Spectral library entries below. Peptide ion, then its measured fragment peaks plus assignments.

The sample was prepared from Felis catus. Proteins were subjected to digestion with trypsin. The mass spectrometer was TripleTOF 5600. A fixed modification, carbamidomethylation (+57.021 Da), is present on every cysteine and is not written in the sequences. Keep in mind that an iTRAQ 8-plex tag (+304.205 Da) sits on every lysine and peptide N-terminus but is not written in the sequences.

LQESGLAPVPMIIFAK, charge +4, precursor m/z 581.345
139.086 177
141.096 120
143.100 149
143.116 176
145.110 156
147.113 163
149.117 99
153.105 349
169.137 257
197.133 105
201.108 562
201.184 247
203.184 213
205.192 199
219.197 319
221.195 106
223.201 121
229.101 999
241.088 141
304.229 144
305.206 304
314.190 143
342.183 375 PMI internal
342.199 283
390.302 140 a1
404.280 226
418.292 928 b1
425.216 105
427.275 98
435.320 105
451.317 814 y1
455.279 135
475.298 100
475.321 184
485.261 126
518.359 105 a2
522.337 177
522.358 567 y2
546.356 541 b2
669.394 141
669.421 493 y3
669.449 126
675.400 332 b3
685.337 149
762.445 161 b4
782.489 148
782.522 206 y4
801.433 190 b5-H2O
801.455 190
819.442 808 b5
819.498 120
820.480 176
895.586 148 y5
904.556 168
932.524 382 b6
932.548 142
932.581 155
975.580 93 a7
1003.555 475
1003.585 177 b7
1003.610 169
1123.692 163 y7
1199.676 113 b9
1199.727 154
How sure: confident

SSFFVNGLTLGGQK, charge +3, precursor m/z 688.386
110.072 139
141.095 154
143.101 170
143.116 143
145.099 216
147.110 139
159.093 205
162.092 139
187.144 284
197.130 140
201.185 519
203.188 201
205.190 185
215.142 154
219.186 148
219.196 218
221.202 216
223.200 263
233.130 185
272.161 128 GLT internal
305.209 481
369.184 174
374.223 191
387.202 170
392.238 267 b1
418.289 190
451.307 343
451.321 607 y1
462.268 139
475.231 128
479.282 247 b2
508.335 185
561.330 170
562.350 139 y2-NH3
598.351 310 a3
608.318 236
608.341 249 b3-H2O
626.331 465
626.355 560 b3
636.383 278
693.391 154
693.411 482 y4
693.429 449
745.395 201
745.440 472
746.432 154
773.414 999 b4
773.466 236
774.440 232
806.515 185 y5
807.489 154
844.470 267
872.493 449 b5
907.542 185 y6
947.518 154
987.474 154
988.518 143
1016.530 174
1044.504 187
1044.524 420
1044.555 170
1062.561 139
1158.602 139
1240.650 186 b9-NH3
How sure: fairly confident

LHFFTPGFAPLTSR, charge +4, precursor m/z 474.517
103.055 60
110.072 297 immonium H
127.088 45 PG-CO internal
130.062 33
141.097 39
145.106 43
155.083 144 PG internal
158.093 114 y1-NH3
175.120 200 y1
183.150 228 PL-CO internal
189.088 33 TS internal
199.107 38 TP internal
201.185 34
211.145 107 PL internal
238.120 41 TPG-H2O internal
245.125 96 y2-NH3
256.130 39 TPG internal
257.139 51
262.151 52 y2
267.151 45
274.157 111
285.138 47
287.174 82 y5 2+
302.151 81 PGF internal
305.212 103 whole tag
312.194 53 PLT internal
328.162 40
345.188 42 y3-H2O
346.175 110 y3-NH3
363.199 420 y3
375.204 34
378.182 39
390.296 50 a1
390.310 43
414.196 42
417.298 33
418.296 875 b1
458.276 100 y4-H2O
476.285 576 y4
477.277 49
527.357 179
527.360 42 a2
555.356 999 b2
556.302 34 y5-NH3
556.322 48
556.377 36
573.338 911 y5
644.366 47 y6
644.385 48
674.432 52 a3
674.435 90
702.422 227
702.424 184 b3
821.484 45
821.505 110
849.492 270 b4
906.503 35
906.542 65
932.527 84
932.532 281 b5-H2O
932.550 96
950.512 37
950.548 50 b5
1104.627 63 b7
How sure: confident